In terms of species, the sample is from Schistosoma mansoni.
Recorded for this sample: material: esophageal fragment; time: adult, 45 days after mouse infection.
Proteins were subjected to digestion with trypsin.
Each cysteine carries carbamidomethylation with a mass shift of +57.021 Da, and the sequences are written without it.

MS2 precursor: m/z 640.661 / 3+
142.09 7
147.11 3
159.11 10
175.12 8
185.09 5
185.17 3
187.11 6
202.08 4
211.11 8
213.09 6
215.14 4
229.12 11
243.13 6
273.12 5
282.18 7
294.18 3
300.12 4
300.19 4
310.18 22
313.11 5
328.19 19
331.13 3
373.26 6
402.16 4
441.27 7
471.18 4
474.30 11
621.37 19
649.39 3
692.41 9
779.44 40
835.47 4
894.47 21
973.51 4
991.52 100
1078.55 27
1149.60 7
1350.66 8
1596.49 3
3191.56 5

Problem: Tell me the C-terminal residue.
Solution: Arginine (R)

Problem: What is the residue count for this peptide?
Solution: A total of 18 residues.

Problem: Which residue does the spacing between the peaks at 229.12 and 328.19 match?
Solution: Observed 99.07, residue mass 99.07, matched to valine (V).

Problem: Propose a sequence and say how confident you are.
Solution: [Acetyl]-VSVIESNASPDSAFTVVR
Match probability: 99%

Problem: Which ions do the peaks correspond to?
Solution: y1 (175.12), y3 (373.26), y4 (474.30), y5 (621.37), y6 (692.41), y7 (779.44), y8 (894.47), y9 (991.52), y10 (1078.55), y11 (1149.60), y13 (1350.66), b1 (142.09), b2 (229.12), b3 (328.19), b4 (441.27), y9-H2O (973.51), b2-H2O (211.11), b3-H2O (310.18), a3 (300.19), internal SV-CO (159.11), internal SP (185.09), internal SV (187.11), internal SN (202.08), internal PD (213.09), internal IE-CO (215.14), internal IE (243.13), internal SNA (273.12), internal SPD (300.12), internal ESN-H2O (313.11), internal ESN (331.13), internal ESNA (402.16)

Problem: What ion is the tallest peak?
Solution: m/z 991.52 represents y9, namely the last 9 residues (PDSAFTVVR), charge 1+.

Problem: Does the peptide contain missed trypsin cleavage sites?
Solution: There are none.